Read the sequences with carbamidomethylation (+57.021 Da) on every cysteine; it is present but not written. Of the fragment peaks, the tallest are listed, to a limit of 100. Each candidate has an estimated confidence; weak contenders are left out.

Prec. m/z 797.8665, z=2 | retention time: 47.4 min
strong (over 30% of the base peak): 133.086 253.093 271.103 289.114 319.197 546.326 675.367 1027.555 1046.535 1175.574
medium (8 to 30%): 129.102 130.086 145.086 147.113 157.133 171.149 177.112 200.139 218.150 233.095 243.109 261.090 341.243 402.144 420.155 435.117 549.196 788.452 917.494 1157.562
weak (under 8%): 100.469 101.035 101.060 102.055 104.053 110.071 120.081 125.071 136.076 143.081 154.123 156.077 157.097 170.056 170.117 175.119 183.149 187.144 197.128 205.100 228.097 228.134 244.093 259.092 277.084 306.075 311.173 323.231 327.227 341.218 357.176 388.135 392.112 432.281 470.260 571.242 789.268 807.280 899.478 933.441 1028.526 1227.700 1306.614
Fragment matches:
147.113	y1 +K
218.150	y2 +A
319.197	y3 +T
432.281	y4 +I
546.326	y5 +N
675.367	y6 +E
788.452	y7 +L
917.494	y8 +E
1046.535	y9 +E
1175.574	y10 +E
1306.614	y11 +M
101.035	b1 +(carb)-G
289.114	b3 +ST
420.155	b4 +M
549.196	b5 +E
807.280	b7 +EE
129.102	y1-H2O
130.086	y1-NH3
200.139	y2-H2O
899.478	y8-H2O
1028.526	y9-H2O
1157.562	y10-H2O
170.056	b2-H2O
271.103	b3-H2O
402.144	b4-H2O
789.268	b7-H2O
205.100	int. TM-CO
228.134	int. NI
233.095	int. TM
244.093	int. EN
259.092	int. EE
261.090	int. ME
357.176	int. LEN
388.135	int. EEE
470.260	int. LENI
102.055	imm E
104.053	imm M
ID: (carb)-GSTMEEELENITAK
Conf.: fairly high, 90%
Calculated monoisotopic mass: 1593.7192 Da
Backbone bonds with an ion: 12 of 13
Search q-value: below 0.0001
From protein: Cytosolic phospholipase A2 (Pla2g4a, P47713)
Taxon: Mus musculus
Measured neutral mass: 1593.718 Da
Order not fixed by the main ion series: S2-T3

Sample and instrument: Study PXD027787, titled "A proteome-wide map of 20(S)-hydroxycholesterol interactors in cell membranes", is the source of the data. Sample from Mus musculus. Sample conditions: strain: NIH3T3; material: cell lysate; extract: biotinylated 20(S)-hydroxycholesterol probe pulldown. Peptides were generated by digestion with trypsin. Fragmentation by HCD.